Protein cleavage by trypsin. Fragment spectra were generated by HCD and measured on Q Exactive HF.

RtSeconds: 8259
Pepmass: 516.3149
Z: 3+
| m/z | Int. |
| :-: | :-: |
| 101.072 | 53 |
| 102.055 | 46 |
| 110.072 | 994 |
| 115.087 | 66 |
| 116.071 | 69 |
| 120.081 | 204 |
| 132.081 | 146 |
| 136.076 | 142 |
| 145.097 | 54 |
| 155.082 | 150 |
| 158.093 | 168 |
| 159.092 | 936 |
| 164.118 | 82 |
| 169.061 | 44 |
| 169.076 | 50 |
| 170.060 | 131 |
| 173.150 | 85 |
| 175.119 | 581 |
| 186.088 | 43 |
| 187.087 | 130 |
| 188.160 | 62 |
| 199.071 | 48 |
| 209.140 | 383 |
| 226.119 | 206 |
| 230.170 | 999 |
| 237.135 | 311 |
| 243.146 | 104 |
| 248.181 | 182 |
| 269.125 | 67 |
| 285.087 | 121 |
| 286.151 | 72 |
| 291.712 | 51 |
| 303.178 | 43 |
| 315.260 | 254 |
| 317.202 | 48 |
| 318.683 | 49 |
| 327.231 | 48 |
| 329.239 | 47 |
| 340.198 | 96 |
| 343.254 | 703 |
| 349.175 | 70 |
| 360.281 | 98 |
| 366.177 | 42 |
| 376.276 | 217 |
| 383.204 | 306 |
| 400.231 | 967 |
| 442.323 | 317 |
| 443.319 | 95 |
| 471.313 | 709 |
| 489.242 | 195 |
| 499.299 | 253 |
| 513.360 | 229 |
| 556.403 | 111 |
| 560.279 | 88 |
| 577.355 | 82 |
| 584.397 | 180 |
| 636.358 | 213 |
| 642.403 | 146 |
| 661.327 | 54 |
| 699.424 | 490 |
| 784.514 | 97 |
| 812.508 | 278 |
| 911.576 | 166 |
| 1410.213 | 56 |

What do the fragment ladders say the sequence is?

Precursor m/z = 516.3149, charge = 3+, neutral mass = 1545.923 Da.

y series | from C-terminus | start H2O + H+ (19.018):
y1 175.119: +156.101 = R
y ion 303.178: +128.059 = a mass that would fit Q, or A + G
y ion 400.231: +97.053 = P
y ion 499.299: +99.068 = V
y ion 636.358: +137.059 = H
How far from the last y ion to MH+? 910.57 = an unassigned stretch

b fragments, read from the N-terminus, starting with one proton (1.007):
b1 343.254: +342.247 = L/I with the terminal +229.16
b2 442.323: +99.069 = V
b3 513.360: +71.037 = A
b4 642.403: +129.043 = E
b5 699.424: +57.021 = G
b6 812.508: +113.084 = L/I
b7 911.576: +99.068 = V

What the steps support is (+229.16)-LVAEGLVHVP<128.059>R; they leave the rest open. Leu and Ile weigh the same, so both are written L.

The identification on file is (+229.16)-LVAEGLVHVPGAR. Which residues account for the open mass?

128.059 Da is GA, whose residues add up to 128.059.
Peptide mass: 1545.919 Da (calculated).

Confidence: 99%
Fragment assignments: 175.119 y1, 303.178 y3, 400.231 y4, 499.299 y5, 636.358 y6, 318.683 y6^2, 343.254 b1, 442.323 b2, 513.360 b3, 642.403 b4, 699.424 b5, 812.508 b6, 911.576 b7, 158.093 y1-NH3, 286.151 y3-NH3, 383.204 y4-NH3, 315.260 a1, 784.514 a6, 155.082 internal PG, 209.140 internal VH-CO, 226.119 internal PGA, 237.135 internal VH, 102.055 E immonium, 110.072 H immonium, 230.170 whole tag
Apparently also in the isolation window: (+229.16)-LQLWDTAGQER (3+, m/z 515.95): 471.313 b2, 489.242 y4, 560.279 y5, 584.397 b3, 661.327 y6